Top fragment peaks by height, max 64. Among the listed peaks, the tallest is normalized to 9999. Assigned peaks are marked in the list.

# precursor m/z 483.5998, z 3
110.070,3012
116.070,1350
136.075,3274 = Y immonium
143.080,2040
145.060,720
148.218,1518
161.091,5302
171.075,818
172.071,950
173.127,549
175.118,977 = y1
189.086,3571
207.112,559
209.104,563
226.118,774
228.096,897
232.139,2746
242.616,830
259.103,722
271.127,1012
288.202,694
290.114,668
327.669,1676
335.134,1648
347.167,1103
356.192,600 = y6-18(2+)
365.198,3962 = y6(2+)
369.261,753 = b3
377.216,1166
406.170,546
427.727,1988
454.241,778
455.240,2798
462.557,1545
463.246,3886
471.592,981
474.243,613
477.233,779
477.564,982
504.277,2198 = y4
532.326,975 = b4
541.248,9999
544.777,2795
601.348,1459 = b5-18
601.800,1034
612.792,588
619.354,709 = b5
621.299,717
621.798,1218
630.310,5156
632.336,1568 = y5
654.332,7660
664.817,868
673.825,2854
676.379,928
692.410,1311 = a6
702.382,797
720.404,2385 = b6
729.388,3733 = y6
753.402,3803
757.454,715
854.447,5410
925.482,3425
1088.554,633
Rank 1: RVIYSTPQTVER (prob. 99%)
Modified residues: none | Elemental formula: C63H105N19O20 | Error: -0.5 ppm | Explained intensity: 20% | Backbone bonds with an ion: 7 of 11 | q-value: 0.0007 | Stretches of unproven order: R1-I3, T9-E11

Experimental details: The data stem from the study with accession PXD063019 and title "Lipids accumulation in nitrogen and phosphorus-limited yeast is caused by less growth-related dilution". The study's record names Yarrowia lipolytica and Rhodotorula toruloides. Conditions of this sample: strain: IFO0880; material: cells; method: label-free data-dependent acquisition, Orbitrap Fusion Lumos. The peptides result from digestion with trypsin. Spectra were acquired by HCD fragmentation.